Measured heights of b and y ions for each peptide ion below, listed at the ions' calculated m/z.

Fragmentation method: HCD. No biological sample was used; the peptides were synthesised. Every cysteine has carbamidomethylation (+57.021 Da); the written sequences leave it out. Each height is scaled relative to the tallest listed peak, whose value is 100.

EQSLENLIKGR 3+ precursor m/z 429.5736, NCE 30
232.1404 12 y2
237.1634 10 y4^2+
258.1085 7 b2
293.7054 4 y5^2+
350.7269 22 y6^2+
360.2354 94 y3
415.2481 54 y7^2+
471.7902 30 y8^2+
473.3195 97 y4
515.3062 100 y9^2+
586.4035 29 y5
700.4464 49 y6
829.4890 40 y7

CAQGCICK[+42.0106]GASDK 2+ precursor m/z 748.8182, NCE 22
232.0750 32 b2
349.1718 28 y3
360.1336 52 b3
417.1551 6 b4
420.2089 5 y4
477.2303 42 y5
577.1857 15 b5
633.2843 75 y11^2+
647.3359 23 y6
668.8029 6 y12^2+
690.2698 24 b6
807.3665 55 y7
920.4506 21 y8
1020.4059 19 b8
1080.4812 22 y9
1137.5027 100 y10
1148.4646 23 b10
1265.5613 35 y11

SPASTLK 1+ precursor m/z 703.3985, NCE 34
147.1128 66 y1
185.0921 46 b2
256.1292 100 b3
260.1969 56 y2
343.1612 44 b4
361.2445 71 y3
444.2089 53 b5
448.2766 93 y4
519.3137 31 y5
557.2930 34 b6
616.3665 32 y6

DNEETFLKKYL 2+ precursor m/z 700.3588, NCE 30
132.1019 7 y1
230.0771 100 b2
295.1652 86 y2
359.1198 57 b3
423.2602 61 y3
456.7813 6 y7^2+
488.1623 23 b4
521.3026 15 y8^2+
551.3552 55 y4
553.2798 8 b9^2+
585.8239 26 y9^2+
589.2100 17 b5
634.8115 64 b10^2+
642.8453 38 y10^2+
664.4392 27 y5
736.2784 14 b6
811.5076 27 y6
849.3625 15 b7
912.5553 48 y7
1041.5979 29 y8
1105.5524 47 b9
1170.6405 16 y9

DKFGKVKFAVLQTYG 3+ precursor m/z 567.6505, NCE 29
239.1026 88 y2
244.1292 25 b2
340.1503 16 y3
391.1976 15 b3
402.2423 2 b7^2+
448.2191 3 b4
468.2089 2 y4
475.7766 2 b8^2+
511.2951 5 b9^2+
560.8293 23 b10^2+
576.3140 6 b5
617.3713 42 b11^2+
675.3824 18 b6
681.4006 57 b12^2+
731.9245 100 b13^2+
803.4774 3 b7
813.4561 4 b14^2+
1021.5829 3 b9
1120.6514 7 b10
1233.7354 3 b11

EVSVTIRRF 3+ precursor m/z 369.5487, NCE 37
166.0863 4 y1
296.1899 6 y4^2+
322.1874 7 y2
346.7137 29 y5^2+
396.2480 18 y6^2+
439.7640 100 y7^2+
489.2982 4 y8^2+
692.4202 4 y5

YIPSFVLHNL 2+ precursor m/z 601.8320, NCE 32
132.1019 9 y1
246.1448 12 y2
277.1547 18 b2
383.2037 45 y3
463.7584 100 y8^2+
496.2878 22 y4
595.3562 7 y5
742.4246 31 y6
829.4567 36 y7
926.5094 92 y8